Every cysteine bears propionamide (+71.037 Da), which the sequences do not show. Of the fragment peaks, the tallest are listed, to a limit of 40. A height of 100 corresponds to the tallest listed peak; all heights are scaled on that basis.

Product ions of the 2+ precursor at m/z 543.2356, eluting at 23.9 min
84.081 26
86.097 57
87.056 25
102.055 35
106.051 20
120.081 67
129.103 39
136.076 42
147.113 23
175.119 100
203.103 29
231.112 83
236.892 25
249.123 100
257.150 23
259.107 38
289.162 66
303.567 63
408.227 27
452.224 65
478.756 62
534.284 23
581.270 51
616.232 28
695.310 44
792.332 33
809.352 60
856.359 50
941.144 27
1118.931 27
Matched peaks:
- y1, 175.119
- y2, 289.162
- y3, 452.224
- y4, 581.270
- y5, 695.310
- y6, 809.352
- y6-NH3, 792.332
- b2-H2O, 259.107
- b5-H2O, 616.232
- a1, 102.055
- a2, 249.123
- Imm-N, 87.056
- Imm-F, 120.081
- Imm-Y, 136.076
Match: EFNNEYNR
Match probability: 99%
Cleavages seen: 6 of 7
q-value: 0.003
From protein: SLC16A4 protein (SLC16A4, A7E343)
Residues: 260-267
Organism: Bos taurus
Measured neutral mass: 1084.457 Da
Order taken from the database: E1-F2

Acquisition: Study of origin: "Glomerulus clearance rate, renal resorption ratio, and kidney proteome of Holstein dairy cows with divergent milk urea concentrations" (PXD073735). The sample comes from Bos taurus. Experimental condition: strain: German Holstein; material: kidney cortex and medulla; medium: total mixed ration, 15% crude protein. Proteolysis: trypsin. Instrument of acquisition: Q Exactive HF.